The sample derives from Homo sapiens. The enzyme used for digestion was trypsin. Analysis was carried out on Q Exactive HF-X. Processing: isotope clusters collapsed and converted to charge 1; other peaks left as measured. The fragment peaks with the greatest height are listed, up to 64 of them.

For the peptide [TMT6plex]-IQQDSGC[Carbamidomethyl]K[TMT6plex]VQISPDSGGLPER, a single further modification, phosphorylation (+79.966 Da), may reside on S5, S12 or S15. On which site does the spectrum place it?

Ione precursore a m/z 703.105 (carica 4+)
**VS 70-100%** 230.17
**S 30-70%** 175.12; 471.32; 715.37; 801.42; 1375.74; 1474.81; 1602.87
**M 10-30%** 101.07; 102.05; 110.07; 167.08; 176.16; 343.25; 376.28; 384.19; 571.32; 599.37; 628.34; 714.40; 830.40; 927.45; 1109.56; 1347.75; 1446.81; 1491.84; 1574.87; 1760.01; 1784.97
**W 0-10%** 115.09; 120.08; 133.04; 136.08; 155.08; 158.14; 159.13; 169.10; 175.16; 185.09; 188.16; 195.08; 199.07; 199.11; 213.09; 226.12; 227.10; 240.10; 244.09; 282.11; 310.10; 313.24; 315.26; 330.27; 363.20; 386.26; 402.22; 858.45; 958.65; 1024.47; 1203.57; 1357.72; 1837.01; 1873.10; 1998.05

Position of the modification: S12. Written out: [TMT6plex]-IQQDSGC[Carbamidomethyl]K[TMT6plex]VQIS[Phospho]PDSGGLPER. The assignment to S12 agrees with y7 at 715.37, y8 at 830.40 and y9 at 927.45, while the assignment to S15 does not. There is a fit between b8 at 1375.74, b9 at 1474.81 and b10 at 1602.87 and S12, and none between b8 at 1375.74, b9 at 1474.81 and b10 at 1602.87 and S5.

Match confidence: 99%
Identified fragments: 175.12: y1, 571.32: y5, 628.34: y6, 715.37: y7, 830.40: y8, 927.45: y9, 343.25: b1, 471.32: b2, 599.37: b3, 714.40: b4, 858.45: b6, 1375.74: b8, 1474.81: b9, 1602.87: b10, 384.19: y3-17, 1109.56: y11-98, 1998.05: y17-98, 1357.72: b8-18, 1784.97: b12-98, 315.26: a1, 1347.75: a8, 1446.81: a9, 1574.87: a10, 185.09: PD-28 internal, 199.11: PE-28 internal, 213.09: PD internal, 227.10: PE internal, 244.09: QD internal, 101.07: immonium Q, 102.05: immonium E, 133.04: immonium C(cam), 230.17: tag ion